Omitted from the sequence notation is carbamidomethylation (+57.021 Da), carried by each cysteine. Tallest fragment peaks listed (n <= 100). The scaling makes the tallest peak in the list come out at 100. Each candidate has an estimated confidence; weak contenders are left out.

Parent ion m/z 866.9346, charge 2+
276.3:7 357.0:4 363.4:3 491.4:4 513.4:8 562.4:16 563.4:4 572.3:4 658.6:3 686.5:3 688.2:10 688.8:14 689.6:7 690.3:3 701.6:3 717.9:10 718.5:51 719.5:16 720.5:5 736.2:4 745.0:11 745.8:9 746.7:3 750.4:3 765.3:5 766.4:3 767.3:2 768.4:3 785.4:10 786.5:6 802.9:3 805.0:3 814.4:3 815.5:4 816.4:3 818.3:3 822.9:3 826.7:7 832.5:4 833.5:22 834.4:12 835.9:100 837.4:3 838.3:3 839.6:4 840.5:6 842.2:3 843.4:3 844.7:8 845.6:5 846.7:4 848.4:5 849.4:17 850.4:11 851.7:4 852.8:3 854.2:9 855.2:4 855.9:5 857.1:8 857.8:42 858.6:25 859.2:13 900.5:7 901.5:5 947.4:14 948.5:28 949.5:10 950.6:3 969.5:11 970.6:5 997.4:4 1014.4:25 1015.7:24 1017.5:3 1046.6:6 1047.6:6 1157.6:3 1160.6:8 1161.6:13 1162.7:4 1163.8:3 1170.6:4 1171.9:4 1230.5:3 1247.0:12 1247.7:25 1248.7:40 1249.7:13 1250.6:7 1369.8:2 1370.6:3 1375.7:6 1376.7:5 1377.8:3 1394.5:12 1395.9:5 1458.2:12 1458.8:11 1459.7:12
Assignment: GWLKSNVN[Deamidated]DGVAQSTR
Conf.: probable
Formula: C73H117N23O26; Calculated mass: 1731.8540 Da; Bond coverage: 11 of 15; From protein: Triosephosphate isomerase (Tpi1, P17751); Protein's organism: Mus musculus; Observed mass: 1731.855 Da
Interpreted peaks: 718.5 y7+, 857.8 precursor-H2O++, 1248.7 y12+, 948.5 y9+, 1015.7 b9+, 833.5 y8+, 562.4 y5+, 719.5 y7+ M+1, 688.8 y13++, 1249.7 y12+ M+1, 1161.6 y11+, 834.4 y8+ M+1, 949.5 y9+ M+1, 276.3 y2+, 491.4 y4+, 563.4 y5+ M+1, 815.5 y8-H2O+, 1162.7 y11+ M+1, 658.6 a6+, 363.4 y3+, 686.5 b6+, 768.4 b7-NH3+

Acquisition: Sample from Mus musculus. The sample: run type: fraction series; material: bone marrow-derived macrophage conditioned medium; medium: serum-free medium; time: 24 hours culture; extract: SDS-PAGE gel slices, in-gel trypsin digest. Digestion enzyme: trypsin. Instrument used: LTQ Orbitrap. Expect fragment mass errors of up to 0.5 m/z.